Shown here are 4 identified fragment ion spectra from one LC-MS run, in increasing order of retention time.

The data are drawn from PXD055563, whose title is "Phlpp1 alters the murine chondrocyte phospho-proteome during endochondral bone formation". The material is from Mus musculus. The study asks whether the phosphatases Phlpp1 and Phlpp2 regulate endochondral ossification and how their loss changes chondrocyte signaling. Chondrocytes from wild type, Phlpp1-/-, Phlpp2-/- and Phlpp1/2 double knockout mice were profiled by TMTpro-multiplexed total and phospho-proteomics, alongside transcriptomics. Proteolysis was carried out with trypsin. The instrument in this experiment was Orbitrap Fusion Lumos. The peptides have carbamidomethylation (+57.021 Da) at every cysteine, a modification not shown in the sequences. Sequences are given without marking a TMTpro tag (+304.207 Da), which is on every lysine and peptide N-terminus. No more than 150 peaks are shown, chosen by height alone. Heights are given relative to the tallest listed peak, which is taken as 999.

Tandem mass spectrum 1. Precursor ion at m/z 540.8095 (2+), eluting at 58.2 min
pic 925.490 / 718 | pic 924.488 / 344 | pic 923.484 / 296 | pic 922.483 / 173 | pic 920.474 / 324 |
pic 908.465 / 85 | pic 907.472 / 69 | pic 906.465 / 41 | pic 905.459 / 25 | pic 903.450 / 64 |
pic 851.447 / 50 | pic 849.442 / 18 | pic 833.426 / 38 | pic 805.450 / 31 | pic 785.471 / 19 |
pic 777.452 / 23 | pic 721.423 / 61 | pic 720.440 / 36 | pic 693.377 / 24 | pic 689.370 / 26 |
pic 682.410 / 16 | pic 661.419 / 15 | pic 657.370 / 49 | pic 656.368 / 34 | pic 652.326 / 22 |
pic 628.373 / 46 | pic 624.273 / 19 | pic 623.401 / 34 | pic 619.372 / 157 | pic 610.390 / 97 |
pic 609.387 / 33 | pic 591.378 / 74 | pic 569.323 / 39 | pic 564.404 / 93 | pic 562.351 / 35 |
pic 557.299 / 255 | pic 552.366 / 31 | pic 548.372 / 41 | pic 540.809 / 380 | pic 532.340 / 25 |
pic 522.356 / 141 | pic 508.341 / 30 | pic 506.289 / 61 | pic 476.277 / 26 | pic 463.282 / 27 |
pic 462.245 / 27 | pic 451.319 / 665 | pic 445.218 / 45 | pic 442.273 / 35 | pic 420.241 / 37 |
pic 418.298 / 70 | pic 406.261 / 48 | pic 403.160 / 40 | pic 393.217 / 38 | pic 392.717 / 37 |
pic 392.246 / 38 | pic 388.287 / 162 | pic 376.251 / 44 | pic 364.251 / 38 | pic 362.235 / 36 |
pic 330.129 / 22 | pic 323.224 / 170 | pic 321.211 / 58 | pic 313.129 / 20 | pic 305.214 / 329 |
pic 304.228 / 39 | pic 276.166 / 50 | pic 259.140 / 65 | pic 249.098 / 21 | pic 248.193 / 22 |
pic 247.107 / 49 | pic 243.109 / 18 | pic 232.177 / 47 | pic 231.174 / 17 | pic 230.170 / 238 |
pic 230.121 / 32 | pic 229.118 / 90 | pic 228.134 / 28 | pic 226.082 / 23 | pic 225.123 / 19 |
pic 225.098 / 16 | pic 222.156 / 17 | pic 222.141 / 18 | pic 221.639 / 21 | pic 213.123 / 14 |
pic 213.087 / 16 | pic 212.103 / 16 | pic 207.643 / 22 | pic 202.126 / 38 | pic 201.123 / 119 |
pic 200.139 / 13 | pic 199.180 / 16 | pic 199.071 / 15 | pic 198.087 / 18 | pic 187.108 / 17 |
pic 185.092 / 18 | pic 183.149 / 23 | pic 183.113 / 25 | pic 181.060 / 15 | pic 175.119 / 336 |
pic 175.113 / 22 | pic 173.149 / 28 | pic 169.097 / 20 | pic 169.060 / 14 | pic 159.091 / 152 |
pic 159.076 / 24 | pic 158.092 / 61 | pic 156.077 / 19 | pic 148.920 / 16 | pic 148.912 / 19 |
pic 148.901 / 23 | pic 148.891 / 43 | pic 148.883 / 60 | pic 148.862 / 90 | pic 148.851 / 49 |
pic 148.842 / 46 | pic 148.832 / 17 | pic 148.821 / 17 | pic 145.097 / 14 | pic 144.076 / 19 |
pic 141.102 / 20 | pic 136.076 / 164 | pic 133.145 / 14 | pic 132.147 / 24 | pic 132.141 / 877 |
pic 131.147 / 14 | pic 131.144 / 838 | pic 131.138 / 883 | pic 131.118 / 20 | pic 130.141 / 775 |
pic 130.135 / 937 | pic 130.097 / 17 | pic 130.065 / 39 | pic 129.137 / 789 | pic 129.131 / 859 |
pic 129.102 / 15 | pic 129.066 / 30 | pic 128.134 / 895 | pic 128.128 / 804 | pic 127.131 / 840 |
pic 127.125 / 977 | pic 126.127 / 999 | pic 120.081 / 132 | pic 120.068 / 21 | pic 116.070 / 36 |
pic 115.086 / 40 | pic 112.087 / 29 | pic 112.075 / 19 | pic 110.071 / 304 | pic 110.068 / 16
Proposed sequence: SGGLWTR, 0.90
Precursor mass error: -0.4 ppm
Intensity explained: 62%
Bonds covered: 5 of 6
Fragment ions:
126.13	tag reporter
127.13	tag reporter
130.14	tag reporter
128.13	tag reporter
131.14	tag reporter
132.14	tag reporter
129.13	tag reporter
127.13	tag reporter
131.14	tag reporter
128.13	tag reporter
129.14	tag reporter
130.14	tag reporter
540.81	precursor^2+
175.12	y1
305.21	whole tag
619.37	b4
159.09	imm W
591.38	a4
259.14	y2-NH3
158.09	y1-NH3
506.29	b3
276.17	y2
445.22	y3-NH3
364.25	a1
392.25	b1
805.45	b5
112.09	imm R-NH3
462.25	y3
689.37	y6
132.15	tag reporter
777.45	a5
131.15	tag reporter
133.15	tag reporter

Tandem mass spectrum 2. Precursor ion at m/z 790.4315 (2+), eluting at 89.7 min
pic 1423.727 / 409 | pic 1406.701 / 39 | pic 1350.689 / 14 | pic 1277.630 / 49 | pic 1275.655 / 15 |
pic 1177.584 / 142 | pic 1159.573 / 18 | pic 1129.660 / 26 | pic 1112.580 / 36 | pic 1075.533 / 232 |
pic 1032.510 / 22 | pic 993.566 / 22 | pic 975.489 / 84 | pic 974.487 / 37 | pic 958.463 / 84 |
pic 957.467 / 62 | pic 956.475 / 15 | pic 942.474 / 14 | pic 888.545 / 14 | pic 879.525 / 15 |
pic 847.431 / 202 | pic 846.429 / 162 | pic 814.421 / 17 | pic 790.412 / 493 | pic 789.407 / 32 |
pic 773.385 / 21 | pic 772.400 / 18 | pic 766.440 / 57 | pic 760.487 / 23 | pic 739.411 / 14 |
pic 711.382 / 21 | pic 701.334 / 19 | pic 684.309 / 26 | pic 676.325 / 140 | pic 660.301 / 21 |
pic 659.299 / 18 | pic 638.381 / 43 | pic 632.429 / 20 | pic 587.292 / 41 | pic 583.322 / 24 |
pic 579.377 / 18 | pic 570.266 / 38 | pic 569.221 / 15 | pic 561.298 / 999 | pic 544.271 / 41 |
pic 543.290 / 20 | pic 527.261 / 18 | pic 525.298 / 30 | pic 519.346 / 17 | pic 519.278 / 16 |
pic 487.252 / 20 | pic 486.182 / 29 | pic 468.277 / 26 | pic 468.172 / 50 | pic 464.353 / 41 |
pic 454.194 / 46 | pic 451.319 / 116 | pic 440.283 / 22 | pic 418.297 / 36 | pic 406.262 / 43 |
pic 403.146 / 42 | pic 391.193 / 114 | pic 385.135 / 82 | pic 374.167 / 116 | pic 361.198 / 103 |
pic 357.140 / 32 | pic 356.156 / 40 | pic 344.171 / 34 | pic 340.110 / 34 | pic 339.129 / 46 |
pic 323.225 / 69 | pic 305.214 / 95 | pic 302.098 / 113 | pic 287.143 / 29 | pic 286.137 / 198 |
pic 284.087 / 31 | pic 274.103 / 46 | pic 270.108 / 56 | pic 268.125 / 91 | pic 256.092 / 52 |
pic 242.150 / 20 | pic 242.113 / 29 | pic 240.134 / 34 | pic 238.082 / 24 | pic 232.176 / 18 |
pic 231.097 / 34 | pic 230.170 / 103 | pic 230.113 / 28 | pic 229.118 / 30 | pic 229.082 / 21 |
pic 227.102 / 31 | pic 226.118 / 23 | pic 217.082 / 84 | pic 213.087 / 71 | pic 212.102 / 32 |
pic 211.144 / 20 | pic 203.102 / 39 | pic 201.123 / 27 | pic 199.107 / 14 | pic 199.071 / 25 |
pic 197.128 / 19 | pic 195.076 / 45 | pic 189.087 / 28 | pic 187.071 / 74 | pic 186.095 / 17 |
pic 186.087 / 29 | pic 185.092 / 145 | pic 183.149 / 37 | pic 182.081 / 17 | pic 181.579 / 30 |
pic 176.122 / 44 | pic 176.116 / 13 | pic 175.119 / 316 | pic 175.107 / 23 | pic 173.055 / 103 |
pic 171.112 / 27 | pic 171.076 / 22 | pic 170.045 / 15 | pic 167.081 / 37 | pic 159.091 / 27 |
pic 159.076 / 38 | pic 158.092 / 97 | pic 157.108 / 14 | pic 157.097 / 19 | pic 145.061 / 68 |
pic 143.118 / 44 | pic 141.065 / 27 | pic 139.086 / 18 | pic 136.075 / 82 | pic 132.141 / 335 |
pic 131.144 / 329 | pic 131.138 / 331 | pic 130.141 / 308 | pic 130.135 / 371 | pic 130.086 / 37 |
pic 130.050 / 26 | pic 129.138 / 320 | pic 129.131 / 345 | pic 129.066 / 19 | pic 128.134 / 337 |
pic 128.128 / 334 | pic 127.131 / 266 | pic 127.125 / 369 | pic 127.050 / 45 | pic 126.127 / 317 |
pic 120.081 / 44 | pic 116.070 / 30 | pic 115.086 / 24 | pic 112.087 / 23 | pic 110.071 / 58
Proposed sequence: YGLQLNPEWR, 0.90
Precursor mass error: +0.3 ppm
Intensity explained: 43%
Bonds covered: 8 of 9
Fragment ions:
130.14	tag reporter
127.13	tag reporter
129.13	tag reporter
128.13	tag reporter
132.14	tag reporter
128.13	tag reporter
131.14	tag reporter
131.14	tag reporter
129.14	tag reporter
126.13	tag reporter
175.12	y1
130.14	tag reporter
127.13	tag reporter
361.20	y2
158.09	y1-NH3
305.21	whole tag
136.08	imm Y
766.44	b4
176.12	y1 13C
638.38	b3
587.29	y4
570.27	y4-NH3
1112.58	y9
344.17	y2-NH3
525.30	b2
159.09	imm W
684.31	y5-NH3
468.28	b1
112.09	imm R-NH3
440.28	a1
993.57	b6
701.33	y5
814.42	y6
519.28	y8-H2O^2+
879.53	b5
942.47	y7
157.11	y1-H2O

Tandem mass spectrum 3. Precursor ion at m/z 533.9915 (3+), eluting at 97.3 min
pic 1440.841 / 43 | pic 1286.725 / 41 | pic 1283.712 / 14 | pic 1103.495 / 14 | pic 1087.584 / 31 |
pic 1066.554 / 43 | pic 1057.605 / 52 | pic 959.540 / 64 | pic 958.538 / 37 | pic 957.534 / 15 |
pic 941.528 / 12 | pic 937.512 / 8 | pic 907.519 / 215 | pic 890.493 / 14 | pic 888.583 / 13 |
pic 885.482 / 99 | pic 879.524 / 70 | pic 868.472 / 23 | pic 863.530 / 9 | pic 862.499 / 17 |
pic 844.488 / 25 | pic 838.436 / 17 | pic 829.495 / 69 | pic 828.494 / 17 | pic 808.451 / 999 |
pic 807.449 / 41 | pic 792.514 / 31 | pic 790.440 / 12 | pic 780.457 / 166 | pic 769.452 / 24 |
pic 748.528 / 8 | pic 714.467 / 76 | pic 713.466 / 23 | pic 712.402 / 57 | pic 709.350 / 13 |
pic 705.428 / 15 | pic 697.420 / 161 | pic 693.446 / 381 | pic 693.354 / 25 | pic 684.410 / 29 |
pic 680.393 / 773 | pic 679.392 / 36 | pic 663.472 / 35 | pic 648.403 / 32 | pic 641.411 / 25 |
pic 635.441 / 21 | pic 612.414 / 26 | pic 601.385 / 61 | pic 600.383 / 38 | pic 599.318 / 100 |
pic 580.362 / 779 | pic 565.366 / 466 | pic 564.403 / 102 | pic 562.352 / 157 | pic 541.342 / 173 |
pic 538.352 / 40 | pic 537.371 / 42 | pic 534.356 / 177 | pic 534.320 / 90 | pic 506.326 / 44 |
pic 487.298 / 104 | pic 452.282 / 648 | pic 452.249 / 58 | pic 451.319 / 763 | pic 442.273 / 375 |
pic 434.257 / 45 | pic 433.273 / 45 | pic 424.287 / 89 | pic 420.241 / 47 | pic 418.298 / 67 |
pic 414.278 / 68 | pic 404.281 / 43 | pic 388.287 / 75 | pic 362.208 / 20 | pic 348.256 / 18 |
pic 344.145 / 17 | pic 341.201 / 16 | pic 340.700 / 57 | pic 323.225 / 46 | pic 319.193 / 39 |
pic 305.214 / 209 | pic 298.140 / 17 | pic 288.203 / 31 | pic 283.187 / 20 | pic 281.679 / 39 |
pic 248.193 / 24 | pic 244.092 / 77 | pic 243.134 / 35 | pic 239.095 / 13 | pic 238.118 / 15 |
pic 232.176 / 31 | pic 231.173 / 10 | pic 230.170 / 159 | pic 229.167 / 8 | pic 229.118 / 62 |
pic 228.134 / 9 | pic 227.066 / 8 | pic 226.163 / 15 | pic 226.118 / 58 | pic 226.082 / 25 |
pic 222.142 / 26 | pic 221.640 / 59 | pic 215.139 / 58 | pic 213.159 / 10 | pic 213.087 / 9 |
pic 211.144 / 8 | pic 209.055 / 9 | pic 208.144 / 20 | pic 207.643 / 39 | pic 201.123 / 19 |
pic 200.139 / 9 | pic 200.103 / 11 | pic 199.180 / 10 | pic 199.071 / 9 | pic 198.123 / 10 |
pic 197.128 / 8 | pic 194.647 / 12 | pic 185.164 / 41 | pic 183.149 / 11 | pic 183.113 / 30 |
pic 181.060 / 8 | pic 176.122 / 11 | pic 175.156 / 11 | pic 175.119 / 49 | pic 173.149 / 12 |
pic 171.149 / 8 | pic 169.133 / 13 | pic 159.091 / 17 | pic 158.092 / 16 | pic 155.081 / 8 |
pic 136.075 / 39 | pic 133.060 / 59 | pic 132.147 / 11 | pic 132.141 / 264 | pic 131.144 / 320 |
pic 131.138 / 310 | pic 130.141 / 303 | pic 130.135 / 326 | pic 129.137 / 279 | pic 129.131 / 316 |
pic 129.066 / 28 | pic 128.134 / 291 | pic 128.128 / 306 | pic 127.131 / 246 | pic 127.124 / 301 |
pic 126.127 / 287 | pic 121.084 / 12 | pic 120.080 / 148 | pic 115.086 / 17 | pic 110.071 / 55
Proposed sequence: FIDQVIEK, 0.99
Precursor mass error: -0.1 ppm
Intensity explained: 70%
Bonds covered: 7 of 7
Fragment ions:
808.45	b4
580.36	y2
680.39	b3
451.32	y1
452.28	b1
565.37	b2
693.45	y3
130.14	tag reporter
131.14	tag reporter
129.13	tag reporter
131.14	tag reporter
128.13	tag reporter
130.14	tag reporter
127.12	tag reporter
128.13	tag reporter
126.13	tag reporter
129.14	tag reporter
132.14	tag reporter
127.13	tag reporter
907.52	b5
305.21	whole tag
780.46	a4
562.35	y2-H2O
120.08	imm F
424.29	a1
244.09	internal-DQ
879.52	a5
229.12	internal-ID
215.14	internal-IE-CO
537.37	a2
185.16	internal-VI-CO
281.68	y2-H2O^2+
243.13	internal-IE
792.51	y4
201.12	internal-ID-CO
226.16	y1^2+
890.49	b5-NH3
121.08	imm F 13C
790.44	b4-H2O
132.15	tag reporter
213.16	internal-VI
228.13	internal-QV
200.14	internal-QV-CO
Another precursor seems to contribute: HVVEDLIAQIR (3+), giving y1 175.12, y2 288.20, y4 487.30, b2 541.34, y5 600.38, y6 713.47, b4 769.45, y7 828.49, y8 957.53

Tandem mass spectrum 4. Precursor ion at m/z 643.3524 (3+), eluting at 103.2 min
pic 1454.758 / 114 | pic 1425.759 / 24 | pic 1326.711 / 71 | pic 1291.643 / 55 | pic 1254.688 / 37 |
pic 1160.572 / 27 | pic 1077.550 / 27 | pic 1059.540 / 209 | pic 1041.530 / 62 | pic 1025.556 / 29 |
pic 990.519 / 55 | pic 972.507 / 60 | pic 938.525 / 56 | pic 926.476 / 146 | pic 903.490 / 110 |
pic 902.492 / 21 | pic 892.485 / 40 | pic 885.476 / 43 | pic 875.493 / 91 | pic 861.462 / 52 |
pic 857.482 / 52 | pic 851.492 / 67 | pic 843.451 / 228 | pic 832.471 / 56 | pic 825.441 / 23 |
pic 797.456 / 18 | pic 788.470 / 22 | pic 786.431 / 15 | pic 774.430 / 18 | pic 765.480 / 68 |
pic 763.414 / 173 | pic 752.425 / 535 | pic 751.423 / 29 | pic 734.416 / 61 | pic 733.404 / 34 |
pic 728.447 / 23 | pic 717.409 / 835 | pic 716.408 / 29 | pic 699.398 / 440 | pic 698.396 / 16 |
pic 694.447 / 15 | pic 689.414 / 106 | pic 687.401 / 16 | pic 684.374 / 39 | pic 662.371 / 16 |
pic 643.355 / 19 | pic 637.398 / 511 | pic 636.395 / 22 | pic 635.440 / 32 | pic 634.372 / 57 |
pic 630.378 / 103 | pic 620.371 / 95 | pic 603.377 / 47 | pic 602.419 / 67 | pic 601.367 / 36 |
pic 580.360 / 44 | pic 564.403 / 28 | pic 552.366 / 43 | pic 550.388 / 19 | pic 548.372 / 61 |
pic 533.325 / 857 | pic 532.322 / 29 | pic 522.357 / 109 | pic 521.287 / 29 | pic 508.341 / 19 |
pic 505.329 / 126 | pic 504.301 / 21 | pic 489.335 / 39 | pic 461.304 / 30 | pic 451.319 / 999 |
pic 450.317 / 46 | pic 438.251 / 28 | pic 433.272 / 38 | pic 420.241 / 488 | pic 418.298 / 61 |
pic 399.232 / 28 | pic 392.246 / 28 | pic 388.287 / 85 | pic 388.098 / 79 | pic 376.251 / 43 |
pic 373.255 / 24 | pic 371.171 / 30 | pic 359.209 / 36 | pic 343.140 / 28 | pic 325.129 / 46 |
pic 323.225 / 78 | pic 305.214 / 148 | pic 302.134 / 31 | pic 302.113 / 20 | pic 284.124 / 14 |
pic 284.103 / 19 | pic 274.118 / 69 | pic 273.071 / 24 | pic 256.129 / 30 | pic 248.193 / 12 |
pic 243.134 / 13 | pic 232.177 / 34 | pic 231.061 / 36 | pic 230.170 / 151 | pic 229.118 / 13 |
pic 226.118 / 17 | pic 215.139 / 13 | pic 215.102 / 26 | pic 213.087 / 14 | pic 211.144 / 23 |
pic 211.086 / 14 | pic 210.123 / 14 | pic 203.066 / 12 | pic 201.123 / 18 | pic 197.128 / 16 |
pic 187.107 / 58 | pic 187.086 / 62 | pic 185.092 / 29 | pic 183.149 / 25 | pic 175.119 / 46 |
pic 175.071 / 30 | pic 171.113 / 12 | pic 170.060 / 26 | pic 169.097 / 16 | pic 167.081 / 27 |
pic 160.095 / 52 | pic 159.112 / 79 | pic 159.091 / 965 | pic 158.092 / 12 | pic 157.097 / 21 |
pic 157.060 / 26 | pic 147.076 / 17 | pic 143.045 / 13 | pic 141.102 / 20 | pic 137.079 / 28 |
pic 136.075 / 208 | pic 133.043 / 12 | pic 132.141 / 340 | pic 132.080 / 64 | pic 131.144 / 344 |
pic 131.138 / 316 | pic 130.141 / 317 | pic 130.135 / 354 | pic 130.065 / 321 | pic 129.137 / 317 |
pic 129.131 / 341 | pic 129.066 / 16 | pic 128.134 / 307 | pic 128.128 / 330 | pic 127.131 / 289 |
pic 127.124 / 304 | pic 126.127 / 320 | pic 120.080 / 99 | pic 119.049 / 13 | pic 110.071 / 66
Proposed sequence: DLPSWSSVDWK, 0.99
Precursor mass error: +0.9 ppm
Intensity explained: 73%
Bonds covered: 10 of 10
Fragment ions:
451.32	y1
159.09	imm W
533.33	b2
717.41	b4
752.43	y3
637.40	y2
420.24	b1
699.40	b4-H2O
130.14	tag reporter
131.14	tag reporter
129.13	tag reporter
132.14	tag reporter
128.13	tag reporter
126.13	tag reporter
130.14	tag reporter
129.14	tag reporter
131.14	tag reporter
128.13	tag reporter
127.12	tag reporter
127.13	tag reporter
1059.54	b7-H2O
305.21	whole tag
505.33	a2
903.49	b5
689.41	a4
630.38	b3
620.37	y2-NH3
875.49	a5
159.11	internal-SV-CO
274.12	internal-SW
851.49	y4
734.42	y3-H2O
972.51	b6-H2O
187.11	internal-SV
938.53	y5
1291.64	b9
990.52	b6
160.10	imm W 13C
885.48	b5-H2O
302.13	internal-SVD
371.17	internal-PSW
175.07	internal-SS
185.09	internal-PS
1025.56	y6
392.25	a1
167.08	internal-PS-H2O
1077.55	b7
215.10	internal-VD
157.06	internal-SS-H2O
183.15	internal-LP-CO
211.14	internal-LP
157.10	internal-PS-CO
302.11	internal-DW
643.36	precursor^3+
147.08	internal-SS-CO
169.10	internal-SV-H2O
284.12	internal-SVD-H2O